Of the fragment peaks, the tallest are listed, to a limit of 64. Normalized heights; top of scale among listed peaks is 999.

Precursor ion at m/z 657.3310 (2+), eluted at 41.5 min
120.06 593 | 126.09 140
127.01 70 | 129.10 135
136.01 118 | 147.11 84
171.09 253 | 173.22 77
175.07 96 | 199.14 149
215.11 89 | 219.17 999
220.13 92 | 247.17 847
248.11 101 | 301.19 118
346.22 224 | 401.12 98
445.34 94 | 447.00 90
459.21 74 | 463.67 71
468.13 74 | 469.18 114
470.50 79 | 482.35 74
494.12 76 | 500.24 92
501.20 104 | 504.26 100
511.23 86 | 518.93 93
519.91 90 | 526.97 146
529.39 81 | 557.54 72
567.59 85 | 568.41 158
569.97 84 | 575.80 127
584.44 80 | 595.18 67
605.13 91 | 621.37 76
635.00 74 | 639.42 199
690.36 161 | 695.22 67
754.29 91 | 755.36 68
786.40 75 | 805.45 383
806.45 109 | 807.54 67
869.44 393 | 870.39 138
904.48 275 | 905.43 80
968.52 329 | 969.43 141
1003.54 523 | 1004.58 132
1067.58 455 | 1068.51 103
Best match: FVVVDDAVFM(+15.99)R
Confidence in the match: 0.99
Modifications: oxidation on M10
Molecular formula: C60H92N14O17S
Theoretical neutral mass: 1312.6486 Da
Backbone bonds with an ion: 8 of 10
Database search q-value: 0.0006
Protein's organism: Ruminiclostridium cellulolyticum
Observed mass: 1312.647 Da
Labelled peaks: y1 (175.07), a2 (219.17), b2 (247.17), b3 (346.22), b4 (445.34), y3 (469.18), y4 (568.41), y5-H2O (621.37), y5 (639.42), y6 (754.29), y7 (869.44), y7 isotope (870.39), y8 (968.52), y8 isotope (969.43), y9 (1067.58), y9 isotope (1068.51)

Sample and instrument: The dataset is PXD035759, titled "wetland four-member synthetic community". Sample details: organism: Ruminiclostridium cellulolyticum + Desulfovibrio vulgaris + Methanospirillum hungatei + Methanosaeta concilii; strain: H10 + Hildenborough + JF-1 + GP6; material: cells (quad-culture cell pellet); medium: modified VM medium with 10 g/L cellulose. The enzyme used for digestion was trypsin. Setup: LTQ Orbitrap Elite, HCD. Fragments were measured at unit resolution, so match them within 0.5 m/z.